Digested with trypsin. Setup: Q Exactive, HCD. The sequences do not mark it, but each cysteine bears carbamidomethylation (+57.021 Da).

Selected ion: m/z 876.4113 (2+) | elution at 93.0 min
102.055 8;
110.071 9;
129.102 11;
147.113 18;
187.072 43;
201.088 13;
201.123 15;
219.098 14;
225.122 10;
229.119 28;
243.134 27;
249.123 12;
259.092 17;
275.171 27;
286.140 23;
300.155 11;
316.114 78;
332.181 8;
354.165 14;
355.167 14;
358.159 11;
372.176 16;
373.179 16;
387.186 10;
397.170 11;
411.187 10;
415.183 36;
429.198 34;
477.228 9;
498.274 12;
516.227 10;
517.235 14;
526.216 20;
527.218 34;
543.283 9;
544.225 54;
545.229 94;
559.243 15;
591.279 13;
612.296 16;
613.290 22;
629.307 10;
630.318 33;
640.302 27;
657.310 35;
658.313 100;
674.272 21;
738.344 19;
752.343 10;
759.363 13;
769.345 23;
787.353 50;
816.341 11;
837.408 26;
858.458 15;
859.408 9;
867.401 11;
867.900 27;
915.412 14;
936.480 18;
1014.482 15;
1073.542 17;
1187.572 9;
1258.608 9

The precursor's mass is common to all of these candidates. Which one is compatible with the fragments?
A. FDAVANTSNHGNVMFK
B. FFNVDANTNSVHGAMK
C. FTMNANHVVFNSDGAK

C, FTMNANHVVFNSDGAK. b and y ions with a match: 1 for A, 1 for B and 15 for C.

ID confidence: 99%
Marked peaks: {"immonium H": 110.071, "y1-H2O": 129.102, "y1": 147.113, "y2-NH3": 201.123, "b2": 249.123, "y3": 275.171, "y5": 477.228, "y6": 591.279, "y7": 738.344, "y14++": 752.343, "b7": 816.341, "y8": 837.408, "precursor-H2O++": 867.401, "precursor-NH3++": 867.900, "b8": 915.412, "y9": 936.480, "b9": 1014.482, "y10": 1073.542, "y11": 1187.572, "y12": 1258.608}